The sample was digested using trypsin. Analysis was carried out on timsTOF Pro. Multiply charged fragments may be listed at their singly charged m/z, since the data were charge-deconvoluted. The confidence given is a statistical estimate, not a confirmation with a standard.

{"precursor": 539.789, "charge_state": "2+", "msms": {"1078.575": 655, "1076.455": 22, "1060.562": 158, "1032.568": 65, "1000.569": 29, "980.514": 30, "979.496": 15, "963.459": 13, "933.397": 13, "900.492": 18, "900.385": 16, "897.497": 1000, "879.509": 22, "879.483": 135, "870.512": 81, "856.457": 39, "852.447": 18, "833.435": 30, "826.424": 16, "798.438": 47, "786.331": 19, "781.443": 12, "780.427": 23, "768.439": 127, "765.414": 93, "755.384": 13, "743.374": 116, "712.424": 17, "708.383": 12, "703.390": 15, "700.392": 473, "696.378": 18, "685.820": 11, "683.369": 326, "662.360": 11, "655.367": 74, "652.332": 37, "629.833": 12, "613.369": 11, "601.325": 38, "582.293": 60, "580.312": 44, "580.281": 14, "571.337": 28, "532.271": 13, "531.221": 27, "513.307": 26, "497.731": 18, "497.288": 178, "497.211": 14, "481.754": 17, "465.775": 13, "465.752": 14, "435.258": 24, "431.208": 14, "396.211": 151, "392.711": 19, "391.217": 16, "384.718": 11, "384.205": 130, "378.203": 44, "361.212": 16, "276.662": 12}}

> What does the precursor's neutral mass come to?
In daltons, 1077.563, from (m/z − 1.00728) × 2.

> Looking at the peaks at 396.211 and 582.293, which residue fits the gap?
Here the gap is 186.082, a match for tryptophan (W) with its residue mass of 186.079.

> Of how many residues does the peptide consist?
Residue count: 7.

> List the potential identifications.
1. VFHIWK(+86.04)Y (90%)

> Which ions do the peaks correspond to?
396.21 (y2), 582.29 (y3), 979.50 (y6), 384.21 (b3), 497.29 (b4), 683.37 (b5), 897.50 (b6), 378.20 (y2-H2O), 879.48 (b6-H2O), 1078.58 (parent)

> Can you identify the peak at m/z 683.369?
The ion b5 gives the peak at m/z 683.369; it corresponds to the first 5 residues (VFHIW), charge 1+.

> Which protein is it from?
Protein NipSnap homolog 3B (Nipsnap3b, Q9CQE1), residues 84 to 90 (shared; other genes: 1).

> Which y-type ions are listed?
y2, y3 and y6.